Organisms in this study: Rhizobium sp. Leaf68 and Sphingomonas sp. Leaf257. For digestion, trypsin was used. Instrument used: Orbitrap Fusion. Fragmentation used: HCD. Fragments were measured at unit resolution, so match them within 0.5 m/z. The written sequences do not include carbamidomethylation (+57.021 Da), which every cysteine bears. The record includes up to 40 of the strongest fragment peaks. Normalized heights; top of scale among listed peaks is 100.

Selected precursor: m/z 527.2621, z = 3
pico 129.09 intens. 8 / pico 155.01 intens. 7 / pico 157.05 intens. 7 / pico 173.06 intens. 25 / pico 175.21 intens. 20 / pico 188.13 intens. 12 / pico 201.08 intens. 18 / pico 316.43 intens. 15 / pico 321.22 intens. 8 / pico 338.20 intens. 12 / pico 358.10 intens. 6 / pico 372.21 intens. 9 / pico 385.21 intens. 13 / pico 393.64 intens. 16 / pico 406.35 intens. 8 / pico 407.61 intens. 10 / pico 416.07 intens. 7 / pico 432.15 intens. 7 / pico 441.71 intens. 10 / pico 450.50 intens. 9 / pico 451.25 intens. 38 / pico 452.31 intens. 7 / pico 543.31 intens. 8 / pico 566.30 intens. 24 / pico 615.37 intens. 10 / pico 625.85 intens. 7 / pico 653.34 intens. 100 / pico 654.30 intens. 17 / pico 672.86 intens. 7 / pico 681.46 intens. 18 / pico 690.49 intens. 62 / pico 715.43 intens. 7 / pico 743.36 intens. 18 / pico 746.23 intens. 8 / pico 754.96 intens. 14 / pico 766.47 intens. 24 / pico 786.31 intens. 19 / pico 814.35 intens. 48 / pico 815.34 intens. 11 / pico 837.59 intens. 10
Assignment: AEEREQALSDIYR 99%
Mods: none
Chemical formula: C66H106N20O25
Monoisotopic mass: 1578.7638 Da
Error: +0.4 ppm
Share of listed intensity explained: 76%
Assignments: 175.21 is y1 | 338.20 is y2 | 451.25 is y3 | 566.30 is y4 | 653.34 is y5 | 766.47 is y6 | 837.59 is y7 | 625.85 is y10 2+ | 690.49 is y11 2+ | 754.96 is y12 2+ | 201.08 is b2 | 615.37 is b5 | 743.36 is b6 | 372.21 is b6 2+ | 814.35 is b7 | 407.61 is b7 2+ | 157.05 is y1-H2O | 321.22 is y2-NH3 | 681.46 is y11-H2O 2+ | 173.06 is a2 | 452.31 is y3 isotope | 654.30 is y5 isotope | 815.34 is b7 isotope